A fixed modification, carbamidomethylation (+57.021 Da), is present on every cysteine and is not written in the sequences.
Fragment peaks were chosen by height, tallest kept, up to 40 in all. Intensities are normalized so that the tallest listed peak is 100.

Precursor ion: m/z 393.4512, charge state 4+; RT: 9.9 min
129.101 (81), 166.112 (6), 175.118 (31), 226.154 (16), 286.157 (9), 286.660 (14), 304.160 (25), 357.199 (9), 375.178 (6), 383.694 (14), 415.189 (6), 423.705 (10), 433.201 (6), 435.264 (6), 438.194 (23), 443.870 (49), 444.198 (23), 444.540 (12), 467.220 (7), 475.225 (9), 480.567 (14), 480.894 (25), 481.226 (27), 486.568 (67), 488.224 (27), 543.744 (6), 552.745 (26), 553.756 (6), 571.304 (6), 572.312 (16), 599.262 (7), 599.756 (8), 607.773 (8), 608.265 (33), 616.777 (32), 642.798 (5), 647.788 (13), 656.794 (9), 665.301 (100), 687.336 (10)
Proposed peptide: LKPQEERQEEER
Confidence: confident
PTMs: none
Chemical formula: C64H107N21O25
Theoretical neutral mass: 1569.7747 Da
Mass error: +0.6 ppm
Matched intensity: 56%
Cleavages seen: 9 of 11
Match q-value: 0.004
Species: Caenorhabditis elegans
Peak assignments:
- y10(2+), 665.301
- y11(3+), 486.568
- y10(3+), 443.870
- y9-NH3(2+), 608.265
- y9(2+), 616.777
- y1, 175.118
- y7(2+), 488.224
- y8(2+), 552.745
- y2, 304.160
- int(KP), 226.154
- y6(2+), 423.705
- y10-NH3(2+), 656.794
- y9-H2O(2+), 607.773
- y8-H2O(2+), 543.744
- y3, 433.201
- y3-H2O, 415.189

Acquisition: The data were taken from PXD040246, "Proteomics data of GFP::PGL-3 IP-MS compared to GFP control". Origin (species): Caenorhabditis elegans. Experimental condition: material: embryos; treatment: heat stress (26 °C); extract: GFP-Trap immunoprecipitation. The sample was digested using trypsin. Fragment spectra were generated by HCD and measured on Orbitrap Exploris 480.